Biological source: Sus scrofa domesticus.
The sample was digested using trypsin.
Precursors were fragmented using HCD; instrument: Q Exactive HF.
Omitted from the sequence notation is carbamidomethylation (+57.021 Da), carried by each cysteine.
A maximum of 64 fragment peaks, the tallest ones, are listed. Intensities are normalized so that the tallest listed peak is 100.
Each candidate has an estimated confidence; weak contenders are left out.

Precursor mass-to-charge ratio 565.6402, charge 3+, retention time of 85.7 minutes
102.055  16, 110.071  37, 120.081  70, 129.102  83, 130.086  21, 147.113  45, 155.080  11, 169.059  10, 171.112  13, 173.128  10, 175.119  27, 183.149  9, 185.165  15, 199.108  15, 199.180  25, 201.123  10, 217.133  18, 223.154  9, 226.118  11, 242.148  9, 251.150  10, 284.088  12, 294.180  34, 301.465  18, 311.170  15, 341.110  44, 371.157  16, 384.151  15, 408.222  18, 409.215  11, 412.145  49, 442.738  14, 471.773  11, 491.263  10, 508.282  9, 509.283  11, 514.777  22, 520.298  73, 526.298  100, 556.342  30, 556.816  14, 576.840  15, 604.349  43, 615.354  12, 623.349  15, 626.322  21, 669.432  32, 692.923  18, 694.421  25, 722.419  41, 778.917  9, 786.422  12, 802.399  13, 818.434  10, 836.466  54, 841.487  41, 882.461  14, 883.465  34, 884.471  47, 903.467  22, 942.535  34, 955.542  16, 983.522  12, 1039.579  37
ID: EGDGALLPTGDLGPVKR
Reliability: 0.90
Chemical formula: C73H123N21O25
Calculated mass: 1693.8999 Da
Mass error: -0.7 ppm
Share of listed intensity explained: 27%
Cleavages seen: 6 of 16
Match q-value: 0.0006
Observed mass: 1693.899 Da
Order taken from the database: E1-L6, G10-D11, L12-K16
Peak labels: 102.06 is a1 | 169.06 is b2-H2O | 175.12 is y1 | 242.15 is internal GAL | 284.09 is b3-H2O | 341.11 is b4-H2O | 371.16 is internal PTGD | 412.15 is b5-H2O | 471.77 is y9++ | 520.30 is y10++ | 576.84 is y11++ | 669.43 is y6 | 841.49 is y8 | 942.54 is y9 | 1039.58 is y10